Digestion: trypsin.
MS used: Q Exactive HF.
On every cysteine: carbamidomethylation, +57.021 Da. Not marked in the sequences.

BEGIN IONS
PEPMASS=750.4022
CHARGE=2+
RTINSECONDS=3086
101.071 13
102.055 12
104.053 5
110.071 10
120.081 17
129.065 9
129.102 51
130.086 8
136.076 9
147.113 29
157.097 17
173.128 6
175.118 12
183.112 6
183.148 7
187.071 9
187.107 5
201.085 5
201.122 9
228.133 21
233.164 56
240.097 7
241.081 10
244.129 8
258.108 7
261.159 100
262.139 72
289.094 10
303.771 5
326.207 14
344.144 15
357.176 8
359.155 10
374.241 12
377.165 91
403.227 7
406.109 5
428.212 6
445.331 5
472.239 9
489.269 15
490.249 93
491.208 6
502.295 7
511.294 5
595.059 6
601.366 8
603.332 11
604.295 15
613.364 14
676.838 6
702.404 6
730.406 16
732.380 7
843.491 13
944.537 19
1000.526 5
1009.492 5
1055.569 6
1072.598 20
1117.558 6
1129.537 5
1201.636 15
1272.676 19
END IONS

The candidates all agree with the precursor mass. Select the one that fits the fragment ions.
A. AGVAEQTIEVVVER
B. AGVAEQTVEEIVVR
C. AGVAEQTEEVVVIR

A.

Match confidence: highly likely, 90%
Assigned peaks:
a2+	101.071
E immonium	102.055
b2+	129.065
y1+	175.118
b3+	228.133
y3+	403.227
b5+	428.212
y4+	502.295
y5+	601.366
y6+	730.406
y7+	843.491
y8+	944.537
y9-NH3+	1055.569
y9+	1072.598
y10+	1201.636
y11+	1272.676